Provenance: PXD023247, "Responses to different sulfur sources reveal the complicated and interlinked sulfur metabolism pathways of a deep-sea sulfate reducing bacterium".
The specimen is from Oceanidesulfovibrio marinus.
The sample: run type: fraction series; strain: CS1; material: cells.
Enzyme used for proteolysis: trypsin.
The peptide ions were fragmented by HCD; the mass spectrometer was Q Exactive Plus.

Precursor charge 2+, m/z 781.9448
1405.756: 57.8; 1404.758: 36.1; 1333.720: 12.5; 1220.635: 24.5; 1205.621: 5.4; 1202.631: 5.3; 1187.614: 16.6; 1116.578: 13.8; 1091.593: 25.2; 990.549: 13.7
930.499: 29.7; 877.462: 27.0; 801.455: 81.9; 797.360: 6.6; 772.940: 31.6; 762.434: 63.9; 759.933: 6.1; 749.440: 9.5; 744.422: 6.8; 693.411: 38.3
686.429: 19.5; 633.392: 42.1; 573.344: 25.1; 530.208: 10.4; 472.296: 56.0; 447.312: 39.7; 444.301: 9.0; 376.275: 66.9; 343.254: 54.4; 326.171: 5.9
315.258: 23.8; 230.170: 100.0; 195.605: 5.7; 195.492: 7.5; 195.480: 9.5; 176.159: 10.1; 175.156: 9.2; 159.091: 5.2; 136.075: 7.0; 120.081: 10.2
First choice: [TMT6plex]-LETLDEWAK[TMT6plex]
P(correct): 0.99
Elemental formula: C66[13C]8H117N13[15N]2O21
Mass error: -0.5 ppm
Backbone bonds with an ion: 8 of 8
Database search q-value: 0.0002
Measured neutral mass: 1561.875 Da
Matched peaks:
- 159.091: imm(W)
- 230.170: whole tag
- 315.258: a1
- 343.254: b1
- 376.275: y1
- 444.301: a2
- 447.312: y2
- 472.296: b2
- 573.344: b3
- 633.392: y3
- 686.429: b4
- 744.422: y4-18
- 762.434: y4
- 772.940: prec-18^2
- 801.455: b5
- 877.462: y5
- 930.499: b6
- 990.549: y6
- 1091.593: y7
- 1116.578: b7
- 1187.614: b8
- 1202.631: y8-18
- 1220.635: y8